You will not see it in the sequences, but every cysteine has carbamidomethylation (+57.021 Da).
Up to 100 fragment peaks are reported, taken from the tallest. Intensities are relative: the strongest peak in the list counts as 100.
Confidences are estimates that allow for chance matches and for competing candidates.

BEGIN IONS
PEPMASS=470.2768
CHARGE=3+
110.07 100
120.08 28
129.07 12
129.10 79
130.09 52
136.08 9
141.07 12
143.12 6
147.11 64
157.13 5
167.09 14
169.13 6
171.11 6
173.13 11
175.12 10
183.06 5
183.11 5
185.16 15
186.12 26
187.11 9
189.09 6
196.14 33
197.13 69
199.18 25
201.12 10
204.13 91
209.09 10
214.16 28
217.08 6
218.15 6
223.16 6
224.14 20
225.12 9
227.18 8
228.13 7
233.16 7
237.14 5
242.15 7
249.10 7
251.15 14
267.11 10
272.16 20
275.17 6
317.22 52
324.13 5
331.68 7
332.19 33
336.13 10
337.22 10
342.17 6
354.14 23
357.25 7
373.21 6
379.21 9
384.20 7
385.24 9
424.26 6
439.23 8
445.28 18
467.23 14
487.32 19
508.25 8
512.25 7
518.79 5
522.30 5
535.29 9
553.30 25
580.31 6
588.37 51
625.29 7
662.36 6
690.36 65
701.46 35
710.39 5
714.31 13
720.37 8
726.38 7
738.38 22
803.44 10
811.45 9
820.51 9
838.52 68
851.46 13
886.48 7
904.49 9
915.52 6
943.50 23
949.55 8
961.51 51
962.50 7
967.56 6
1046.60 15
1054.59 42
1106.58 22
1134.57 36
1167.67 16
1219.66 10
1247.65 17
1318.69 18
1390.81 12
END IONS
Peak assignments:
* 110.07 = immonium H
* 129.10 = y(1)-H2O
* 130.09 = y(1)-NH3
* 143.12 = int. GI-CO
* 147.11 = y(1)
* 171.11 = int. GI
* 173.13 = int. LS-CO
* 183.11 = int. LS-H2O
* 186.12 = y(2)-H2O
* 187.11 = y(2)-NH3
* 189.09 = int. SE-CO
* 199.18 = int. LL-CO
* 201.12 = int. LS
* 204.13 = y(2)
* 214.16 = a(2)
* 217.08 = int. SE
* 224.14 = b(2)-H2O
* 225.12 = b(2)-NH3
* 227.18 = int. LL
* 242.15 = b(2)
* 249.10 = int. EH-H2O
* 251.15 = int. HL
* 267.11 = int. EH
* 272.16 = int. LTG
* 317.22 = y(3)
* 336.13 = int. SEH-H2O
* 337.22 = b(3)-H2O
* 354.14 = int. SEH
* 385.24 = int. LTGI
* 424.26 = b(4)-H2O
* 467.23 = int. LSEH
* 487.32 = y(5)
* 553.30 = b(5)-H2O
* 588.37 = y(6)
* 690.36 = b(6)-H2O
* 701.46 = y(7)
* 803.44 = b(7)-H2O
* 820.51 = y(8)-H2O
* 838.52 = y(8)
* 904.49 = b(8)-H2O
* 949.55 = y(9)-H2O
* 961.51 = b(9)-H2O
* 962.50 = b(9)-NH3
* 967.56 = y(9)
* 1054.59 = y(10)
* 1167.67 = y(11)
Matches:
- QLLSEHLTGILGK: 99%
Modifications: none
Formula: C63H109N17O19
Calculated monoisotopic mass: 1407.8086 Da
Precursor mass error: +0.0 ppm
Bond coverage: 10 of 12
Protein match: Cullin-4A (LOC118273587, A0A9R0DXA0)
Location: 327-339
Neutral mass: 1407.809 Da
Residues whose order the peaks leave open: Q1-L2, G9-I10

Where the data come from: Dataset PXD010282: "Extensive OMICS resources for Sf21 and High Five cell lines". Organisms in this study: Spodoptera frugiperda and Trichoplusia ni. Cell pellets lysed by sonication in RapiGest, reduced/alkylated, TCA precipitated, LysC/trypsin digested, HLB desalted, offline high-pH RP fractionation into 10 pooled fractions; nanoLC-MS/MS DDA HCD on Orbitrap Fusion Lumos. Sample details: strain: Sf21; material: cells; extract: tryptic peptides, high pH reversed-phase prefractionated; method: MaxQuant Andromeda peak list, HCD FTMS. Protease used: trypsin. Fragment m/z values are singly charged equivalents where a charge could be assigned, and as recorded otherwise.